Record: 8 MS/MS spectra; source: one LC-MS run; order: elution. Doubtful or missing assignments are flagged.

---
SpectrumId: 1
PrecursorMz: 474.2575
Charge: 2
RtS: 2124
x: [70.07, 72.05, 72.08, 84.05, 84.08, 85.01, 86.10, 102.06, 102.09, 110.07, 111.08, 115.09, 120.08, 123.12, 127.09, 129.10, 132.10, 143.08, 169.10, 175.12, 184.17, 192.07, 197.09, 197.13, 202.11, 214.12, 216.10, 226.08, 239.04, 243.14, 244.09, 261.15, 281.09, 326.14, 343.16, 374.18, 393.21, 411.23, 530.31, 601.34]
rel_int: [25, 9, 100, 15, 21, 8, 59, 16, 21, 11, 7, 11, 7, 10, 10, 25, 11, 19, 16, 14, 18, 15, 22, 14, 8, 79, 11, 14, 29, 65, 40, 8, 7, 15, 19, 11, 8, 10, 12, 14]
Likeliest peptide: AAAMAGAQVR isolated at M+2 0.99
Mods: none
Chemical formula: C38H68N14O12S
Monoisotopic mass: 944.4862 Da
Order not shown by the fragments: G6-V9
Peak assignments: y1 = 175.12, y5 = 530.31, y6 = 601.34, b2 = 143.08, b3 = 214.12, a2 = 115.09, immonium V = 72.08, immonium Q-NH3 = 84.05

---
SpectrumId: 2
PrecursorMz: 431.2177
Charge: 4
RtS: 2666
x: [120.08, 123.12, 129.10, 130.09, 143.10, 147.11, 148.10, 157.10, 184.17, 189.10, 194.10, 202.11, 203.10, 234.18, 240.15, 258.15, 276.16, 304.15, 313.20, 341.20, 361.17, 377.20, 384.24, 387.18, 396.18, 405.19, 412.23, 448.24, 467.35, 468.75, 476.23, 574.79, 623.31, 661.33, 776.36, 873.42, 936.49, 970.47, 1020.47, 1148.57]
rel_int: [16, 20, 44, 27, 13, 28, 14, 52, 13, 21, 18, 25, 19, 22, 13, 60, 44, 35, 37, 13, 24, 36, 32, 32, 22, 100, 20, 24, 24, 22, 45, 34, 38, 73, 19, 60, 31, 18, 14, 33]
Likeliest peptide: RM[Oxidation]TAPPDLREFDEK isolated at M+1 0.99
Mods: oxidation on M2
Chemical formula: C73H117N21O25S
Monoisotopic mass: 1719.8250 Da
Order not shown by the fragments: R1-M2, P6-D7, L8-D12
Peak assignments: y1 = 147.11, y2 = 276.16, y7 = 936.49, y7++ = 468.75, y9 = 1148.57, y9++ = 574.79, y10++ = 623.31, b2 = 304.15, b3 = 405.19, b3++ = 203.10, b4 = 476.23, y1-H2O = 129.10, y1-NH3 = 130.09, y2-H2O = 258.15, b2-CH4SO = 240.15, b3-CH4SO = 341.20, b3-H2O = 387.18, b3-H2O++ = 194.10, b4-CH4SO = 412.23, a3 = 377.20, a4 = 448.24, immonium F = 120.08

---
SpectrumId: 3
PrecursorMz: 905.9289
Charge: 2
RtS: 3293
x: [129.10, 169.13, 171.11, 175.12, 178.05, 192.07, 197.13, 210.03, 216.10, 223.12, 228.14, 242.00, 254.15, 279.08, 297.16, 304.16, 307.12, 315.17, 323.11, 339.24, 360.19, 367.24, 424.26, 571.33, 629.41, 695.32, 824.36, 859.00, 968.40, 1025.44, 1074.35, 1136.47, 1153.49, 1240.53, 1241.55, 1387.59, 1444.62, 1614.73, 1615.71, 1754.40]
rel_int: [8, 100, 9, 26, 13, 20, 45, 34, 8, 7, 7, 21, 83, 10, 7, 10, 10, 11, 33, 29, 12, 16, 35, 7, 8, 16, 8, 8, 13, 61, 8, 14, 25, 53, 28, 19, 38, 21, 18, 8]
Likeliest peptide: [Delta:H(2)C(2)]-AVGLGFSQGGSENNYER 0.85
Mods: an acetaldehyde adduct on the N-terminus
Monoisotopic mass: 1809.8282 Da
Order not shown by the fragments: A1-V2, G10-S11, N13-Y15
Peak assignments: y1 = 175.12, y2 = 304.16, y5 = 695.32, y6 = 824.36, y8 = 968.40, y9 = 1025.44, y10 = 1153.49, y11 = 1240.53, y12 = 1387.59, y13 = 1444.62, y15 = 1614.73, b2 = 197.13, b3 = 254.15, b4 = 367.24, b5 = 424.26, b6 = 571.33, y10-NH3 = 1136.47, a2 = 169.13, a4 = 339.24, int. GL = 171.11, int. SQ = 216.10, int. GLG = 228.14

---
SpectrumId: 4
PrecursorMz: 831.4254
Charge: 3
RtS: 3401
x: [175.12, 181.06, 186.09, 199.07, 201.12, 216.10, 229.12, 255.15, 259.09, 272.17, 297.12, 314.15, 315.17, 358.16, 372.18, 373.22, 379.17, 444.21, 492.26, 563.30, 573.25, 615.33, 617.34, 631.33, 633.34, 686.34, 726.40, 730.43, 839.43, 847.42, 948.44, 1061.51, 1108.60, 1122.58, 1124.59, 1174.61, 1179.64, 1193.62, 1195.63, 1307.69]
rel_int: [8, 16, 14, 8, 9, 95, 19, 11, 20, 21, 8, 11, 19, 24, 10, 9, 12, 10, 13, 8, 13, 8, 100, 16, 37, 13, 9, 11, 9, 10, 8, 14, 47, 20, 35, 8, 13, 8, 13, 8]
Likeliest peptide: SQVEEIIGQGQQAPSGH[Oxidation]IPFTPR 0.45; else SQVEEIIGQGQQAP[Oxidation]SGHIPFTPR 0.15
Peak assignments (best match): y1 = 175.12, y2 = 272.17, y3 = 373.22, y5 = 617.34, y6 = 730.43, y10 = 1124.59, y11 = 1195.63, y16++ = 847.42, b2 = 216.10, b3 = 315.17, b4 = 444.21, b5 = 573.25, b6 = 686.34, y2-NH3 = 255.15, b2-NH3 = 199.07, int. GQ = 186.09, int. VE-CO = 201.12, int. VE = 229.12, int. EE = 259.09, int. QGQ = 314.15, int. VEE = 358.16, int. EEI = 372.18

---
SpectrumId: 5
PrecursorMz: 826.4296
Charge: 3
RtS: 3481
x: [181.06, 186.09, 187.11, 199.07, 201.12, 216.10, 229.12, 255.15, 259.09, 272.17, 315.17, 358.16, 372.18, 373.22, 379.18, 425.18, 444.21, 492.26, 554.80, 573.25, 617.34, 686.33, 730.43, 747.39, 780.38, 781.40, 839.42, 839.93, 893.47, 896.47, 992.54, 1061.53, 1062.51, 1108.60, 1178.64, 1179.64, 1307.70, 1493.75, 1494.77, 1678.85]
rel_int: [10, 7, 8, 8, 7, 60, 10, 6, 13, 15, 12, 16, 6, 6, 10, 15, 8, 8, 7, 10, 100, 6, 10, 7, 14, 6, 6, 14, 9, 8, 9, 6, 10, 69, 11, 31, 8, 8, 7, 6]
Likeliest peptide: SQVEEIIGQGQ[Deamidated]QAPSGHIPFTPR 0.75; else SQVEEIIGQGQQ[Deamidated]APSGHIPFTPR 0.10
Peak assignments (best match): y2 = 272.17, y3 = 373.22, y5 = 617.34, y6 = 730.43, y10 = 1108.60, y10++ = 554.80, y11 = 1179.64, y12 = 1307.70, y14 = 1493.75, y14++ = 747.39, y16 = 1678.85, y16++ = 839.93, y17++ = 896.47, b2 = 216.10, b3 = 315.17, b4 = 444.21, b5 = 573.25, b6 = 686.33, y2-NH3 = 255.15, b2-NH3 = 199.07, b8-NH3 = 839.42, int. GQ = 186.09, int. VE-CO = 201.12, int. VE = 229.12, int. EE = 259.09, int. VEE = 358.16, int. EEI = 372.18, int. PSGH = 379.18, int. PSGHI = 492.26

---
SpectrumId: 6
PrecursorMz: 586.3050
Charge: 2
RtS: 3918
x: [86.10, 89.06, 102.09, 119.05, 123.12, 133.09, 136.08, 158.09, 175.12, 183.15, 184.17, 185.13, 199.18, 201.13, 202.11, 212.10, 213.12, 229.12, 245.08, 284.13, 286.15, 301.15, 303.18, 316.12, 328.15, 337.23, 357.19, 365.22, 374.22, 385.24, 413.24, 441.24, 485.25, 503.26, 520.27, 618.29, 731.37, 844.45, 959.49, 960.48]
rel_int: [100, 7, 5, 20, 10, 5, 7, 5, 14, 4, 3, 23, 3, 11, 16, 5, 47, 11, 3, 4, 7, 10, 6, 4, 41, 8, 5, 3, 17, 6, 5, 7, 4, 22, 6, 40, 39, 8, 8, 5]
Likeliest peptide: [Formyl]-AIDLIDEAGAR 0.90
Mods: formylation on the N-terminus
Chemical formula: C49H82N14O19
Monoisotopic mass: 1170.5881 Da
Order not shown by the fragments: A1-I2, G9-A10
Peak assignments: y1 = 175.12, y3 = 303.18, y4 = 374.22, y5 = 503.26, y6 = 618.29, y7 = 731.37, y8 = 844.45, y9 = 959.49, b2 = 213.12, b3 = 328.15, b4 = 441.24, y1-NH3 = 158.09, y3-NH3 = 286.15, y4-NH3 = 357.19, y5-H2O = 485.25, a2 = 185.13, a4 = 413.24, int. ID-CO = 201.13, int. ID = 229.12, int. DE = 245.08, int. DEA = 316.12, immonium L/I = 86.10

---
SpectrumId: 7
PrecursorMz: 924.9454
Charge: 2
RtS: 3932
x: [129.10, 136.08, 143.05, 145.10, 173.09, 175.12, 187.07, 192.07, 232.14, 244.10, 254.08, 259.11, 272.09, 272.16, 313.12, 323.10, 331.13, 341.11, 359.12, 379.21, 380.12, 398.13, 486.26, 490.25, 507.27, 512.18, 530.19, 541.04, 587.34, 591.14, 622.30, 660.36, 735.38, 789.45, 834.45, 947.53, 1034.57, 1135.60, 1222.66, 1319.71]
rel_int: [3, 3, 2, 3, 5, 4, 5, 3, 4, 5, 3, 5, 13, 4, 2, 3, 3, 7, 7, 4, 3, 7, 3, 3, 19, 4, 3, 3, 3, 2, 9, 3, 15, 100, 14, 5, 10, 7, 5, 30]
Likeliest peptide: [Formyl]-GGESGNPSTSLVLDQFGR 0.85
Mods: formylation on the N-terminus
Chemical formula: C77H121N23O30
Monoisotopic mass: 1847.8650 Da
Order not shown by the fragments: G1-G2, G5-N6
Peak assignments: y1 = 175.12, y2 = 232.14, y3 = 379.21, y4 = 507.27, y5 = 622.30, y6 = 735.38, y7 = 834.45, y8 = 947.53, y9 = 1034.57, y10 = 1135.60, y11 = 1222.66, y12 = 1319.71, y12++ = 660.36, b2 = 143.05, b3 = 272.09, b4 = 359.12, b6 = 530.19, y4-NH3 = 490.25, b3-H2O = 254.08, b4-H2O = 341.11, b5-H2O = 398.13, b6-H2O = 512.18, a3 = 244.10, a4 = 331.13, int. GE = 187.07, int. SGN = 259.11, int. PSTSL = 486.26

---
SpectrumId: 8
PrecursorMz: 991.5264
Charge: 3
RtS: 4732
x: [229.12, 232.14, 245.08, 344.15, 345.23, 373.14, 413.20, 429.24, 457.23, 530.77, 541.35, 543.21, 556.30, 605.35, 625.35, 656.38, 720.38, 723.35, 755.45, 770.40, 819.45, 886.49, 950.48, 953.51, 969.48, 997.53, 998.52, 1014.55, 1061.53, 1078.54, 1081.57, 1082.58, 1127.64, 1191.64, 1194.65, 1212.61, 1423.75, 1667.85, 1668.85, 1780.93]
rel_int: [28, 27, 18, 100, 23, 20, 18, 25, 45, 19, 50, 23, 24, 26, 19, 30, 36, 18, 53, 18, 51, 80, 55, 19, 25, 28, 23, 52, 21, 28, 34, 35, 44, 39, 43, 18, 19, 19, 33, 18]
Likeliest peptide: IDDIIVFHQLTQDEIIQMVDLM[Oxidation]IGR isolated at M+1 0.98
Mods: oxidation on M22
Chemical formula: C131H215N33O41S2
Monoisotopic mass: 2970.5195 Da
Order not shown by the fragments: I1-D2, I5-H8, T11-Q12, D13-E14, L21-M22, G24-R25
Peak assignments: y2 = 232.14, y3 = 345.23, y5 = 605.35, y6 = 720.38, y7 = 819.45, y8 = 950.48, y9 = 1078.54, y10 = 1191.64, b2 = 229.12, b3 = 344.15, b4 = 457.23, b8 = 953.51, b9 = 1081.57, b10 = 1194.65, b12 = 1423.75, b14 = 1667.85, b15 = 1780.93, y5-CH4SO = 541.35, y6-CH4SO = 656.38, y7-CH4SO = 755.45, y8-CH4SO = 886.49, y9-CH4SO = 1014.55, y9-NH3 = 1061.53, y9-H2O++ = 530.77, a4 = 429.24, int. DE = 245.08, int. QDE = 373.14, int. FHQ = 413.20, b9 13C = 1082.58, b14 13C = 1668.85

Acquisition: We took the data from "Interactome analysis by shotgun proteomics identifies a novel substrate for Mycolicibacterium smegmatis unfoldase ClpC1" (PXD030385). Biological source: Mycolicibacterium smegmatis MC2 155. Conditions of this sample: strain: MC2155; treatment: anti-FLAG co-immunoprecipitation. Enzyme used for proteolysis: trypsin. The experiment used Q Exactive as its mass spectrometer.